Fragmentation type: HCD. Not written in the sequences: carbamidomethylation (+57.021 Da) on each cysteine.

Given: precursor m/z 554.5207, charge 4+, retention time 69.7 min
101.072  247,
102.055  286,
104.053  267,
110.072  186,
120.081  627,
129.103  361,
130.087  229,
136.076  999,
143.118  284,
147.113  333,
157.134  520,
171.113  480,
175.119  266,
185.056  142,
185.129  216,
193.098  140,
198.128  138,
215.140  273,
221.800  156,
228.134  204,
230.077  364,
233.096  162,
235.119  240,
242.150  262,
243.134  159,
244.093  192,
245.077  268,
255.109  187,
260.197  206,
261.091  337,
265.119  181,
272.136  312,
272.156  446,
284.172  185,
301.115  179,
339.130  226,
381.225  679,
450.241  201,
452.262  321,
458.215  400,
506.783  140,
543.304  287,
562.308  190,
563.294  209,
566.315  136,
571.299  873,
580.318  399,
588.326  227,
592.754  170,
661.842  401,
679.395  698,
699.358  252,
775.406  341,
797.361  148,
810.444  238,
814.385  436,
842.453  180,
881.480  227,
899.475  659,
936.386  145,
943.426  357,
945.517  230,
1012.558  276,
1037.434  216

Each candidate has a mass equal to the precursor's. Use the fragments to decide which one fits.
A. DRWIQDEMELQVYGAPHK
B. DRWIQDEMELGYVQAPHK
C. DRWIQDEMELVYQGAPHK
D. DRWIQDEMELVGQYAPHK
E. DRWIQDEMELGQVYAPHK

B fits best. Series b and y, matched ions: 14 for A, 17 for B, 14 for C, 14 for D and 15 for E.

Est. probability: 99%
Assignments:
Y immonium	136.076
b4	571.299
y6	679.395
y3	381.225
y8	899.475
internal LG	171.113
b6	814.385
b3	458.215
y5	580.318
y1-H2O	129.103
b7	943.426
internal EM	261.091
y1	147.113
y4	452.262
b2	272.136
a4	543.304
E immonium	102.055
internal LG-CO	143.118
y9	1012.558
internal EL-CO	215.140
internal DE	245.077
M immonium	104.053
internal IQ	242.150
b5	699.358
Q immonium	101.072
internal PH	235.119
y1-NH3	130.087
y5-NH3	563.294
internal VQ	228.134
y8++	450.241
internal QD	244.093
b2-NH3	255.109
H immonium	110.072
y2	284.172
y7	842.453
internal EM-CO	233.096
internal EL	243.134
b6-NH3	797.361
y9++	506.783